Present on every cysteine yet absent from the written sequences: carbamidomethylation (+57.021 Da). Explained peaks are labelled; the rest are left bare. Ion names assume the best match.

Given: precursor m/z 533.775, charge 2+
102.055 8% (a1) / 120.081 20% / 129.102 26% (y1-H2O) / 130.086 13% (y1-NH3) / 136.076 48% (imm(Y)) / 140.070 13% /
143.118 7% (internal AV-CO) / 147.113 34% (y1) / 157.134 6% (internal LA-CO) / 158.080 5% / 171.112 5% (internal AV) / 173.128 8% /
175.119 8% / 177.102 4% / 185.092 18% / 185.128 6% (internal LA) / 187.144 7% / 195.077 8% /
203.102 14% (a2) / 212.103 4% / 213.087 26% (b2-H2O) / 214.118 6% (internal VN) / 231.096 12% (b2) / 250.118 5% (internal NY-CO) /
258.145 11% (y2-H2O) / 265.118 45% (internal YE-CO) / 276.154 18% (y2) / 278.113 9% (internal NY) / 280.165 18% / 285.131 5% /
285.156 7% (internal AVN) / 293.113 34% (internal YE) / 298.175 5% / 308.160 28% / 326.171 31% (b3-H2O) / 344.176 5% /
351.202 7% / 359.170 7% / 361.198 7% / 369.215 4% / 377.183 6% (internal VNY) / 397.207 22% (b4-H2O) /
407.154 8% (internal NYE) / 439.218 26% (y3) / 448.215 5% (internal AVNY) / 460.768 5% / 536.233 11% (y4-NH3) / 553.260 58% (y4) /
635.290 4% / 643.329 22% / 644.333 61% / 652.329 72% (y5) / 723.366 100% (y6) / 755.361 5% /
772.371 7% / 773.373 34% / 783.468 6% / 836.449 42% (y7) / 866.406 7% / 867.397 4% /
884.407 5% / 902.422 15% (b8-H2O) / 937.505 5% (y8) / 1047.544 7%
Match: ETLAVNYEK (99%)
Molecular formula: C47H75N11O17
Calculated monoisotopic mass: 1065.5342 Da
Backbone bonds with an ion: 8 of 8
Measured neutral mass: 1065.535 Da
Residues whose order the peaks leave open: none

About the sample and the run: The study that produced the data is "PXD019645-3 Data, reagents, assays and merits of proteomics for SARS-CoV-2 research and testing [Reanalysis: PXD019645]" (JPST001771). Recorded for this sample: material: cells. Digestion enzyme: trypsin. Note that the instrument was Orbitrap Fusion Lumos.